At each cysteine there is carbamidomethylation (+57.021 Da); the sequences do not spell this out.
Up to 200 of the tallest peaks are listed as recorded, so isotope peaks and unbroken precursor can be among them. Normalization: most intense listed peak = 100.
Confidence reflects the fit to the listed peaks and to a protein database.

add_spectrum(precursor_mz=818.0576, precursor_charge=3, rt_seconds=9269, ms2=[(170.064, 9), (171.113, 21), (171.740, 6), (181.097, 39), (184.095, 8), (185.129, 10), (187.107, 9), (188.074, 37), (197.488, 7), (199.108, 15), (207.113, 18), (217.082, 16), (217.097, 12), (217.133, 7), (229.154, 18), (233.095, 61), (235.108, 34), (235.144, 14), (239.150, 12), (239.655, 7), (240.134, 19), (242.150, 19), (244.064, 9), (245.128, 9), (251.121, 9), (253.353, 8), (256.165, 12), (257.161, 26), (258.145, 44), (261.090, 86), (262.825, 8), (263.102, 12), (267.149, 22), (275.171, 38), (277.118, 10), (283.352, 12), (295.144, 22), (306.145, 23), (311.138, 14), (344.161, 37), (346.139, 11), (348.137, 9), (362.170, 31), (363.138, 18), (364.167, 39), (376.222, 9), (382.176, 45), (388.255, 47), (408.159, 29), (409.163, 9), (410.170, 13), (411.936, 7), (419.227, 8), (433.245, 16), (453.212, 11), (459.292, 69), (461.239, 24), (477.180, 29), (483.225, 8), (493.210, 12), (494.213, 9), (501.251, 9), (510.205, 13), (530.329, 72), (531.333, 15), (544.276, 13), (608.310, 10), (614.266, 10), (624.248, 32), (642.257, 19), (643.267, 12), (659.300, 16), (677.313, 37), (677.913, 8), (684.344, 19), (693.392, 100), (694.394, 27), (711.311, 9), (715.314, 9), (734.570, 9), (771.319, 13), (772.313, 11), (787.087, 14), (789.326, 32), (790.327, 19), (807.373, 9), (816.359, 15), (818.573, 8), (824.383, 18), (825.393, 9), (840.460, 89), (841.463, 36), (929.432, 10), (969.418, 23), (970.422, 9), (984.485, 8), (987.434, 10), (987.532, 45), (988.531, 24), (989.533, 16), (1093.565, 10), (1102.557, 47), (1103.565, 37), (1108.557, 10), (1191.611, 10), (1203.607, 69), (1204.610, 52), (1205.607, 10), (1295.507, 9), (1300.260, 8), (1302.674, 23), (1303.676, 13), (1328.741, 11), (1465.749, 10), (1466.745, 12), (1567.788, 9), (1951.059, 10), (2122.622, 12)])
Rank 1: MEFSFFPTYVTDFFYAALQK (prob. 0.99)
Modified residues: none
Theoretical neutral mass: 2451.1497 Da
Matched intensity: 75%
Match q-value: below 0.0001
Neutral mass: 2451.151 Da
Residues the ladder does not order: M1-E2, S4-F5, P7-T8, Q19-K20
Fragment annotation:
275.171 → y2
388.255 → y3
459.292 → y4
530.329 → y5
693.392 → y6
840.460 → y7
987.532 → y8
1102.557 → y9
1203.607 → y10
1302.674 → y11
1465.749 → y12
261.090 → b2
408.159 → b3
642.257 → b5
789.326 → b6
987.434 → b8
257.161 → y2-H2O
258.145 → y2-NH3
477.180 → b4-H2O
624.248 → b5-H2O
771.319 → b6-H2O
969.418 → b8-H2O
233.095 → a2
614.266 → a5
171.113 → int. PT-CO
181.097 → int. PT-H2O
185.129 → int. AL
199.108 → int. PT
207.113 → int. FS-CO
217.082 → int. TD
217.097 → int. FS-H2O
217.133 → int. FP-CO
235.108 → int. FS
242.150 → int. LQ
245.128 → int. FP
256.165 → int. AAL
263.102 → int. DF
267.149 → int. FF-CO
277.118 → int. EF
295.144 → int. FF
306.145 → int. YAA
311.138 → int. FY
344.161 → int. PTY-H2O
362.170 → int. PTY
364.167 → int. FSF-H2O
382.176 → int. FSF
410.170 → int. DFF
419.227 → int. YAAL
453.212 → int. FYAA
461.239 → int. PTYV
677.313 → int. PTYVTD
409.163 → b3 13C
531.333 → y5 13C
694.394 → y6 13C
790.327 → b6 13C
841.463 → y7 13C
970.422 → b8-H2O 13C
988.531 → y8 13C
989.533 → y8 13C2
1103.565 → y9 13C
1204.610 → y10 13C
1205.607 → y10 13C2
1303.676 → y11 13C
1466.745 → y12 13C

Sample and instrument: The biological source of the sample is Dicentrarchus labrax. Conditions of this sample: material: liver; time: 85 days of feeding. Digestion was done with trypsin. Spectrometer: Q Exactive.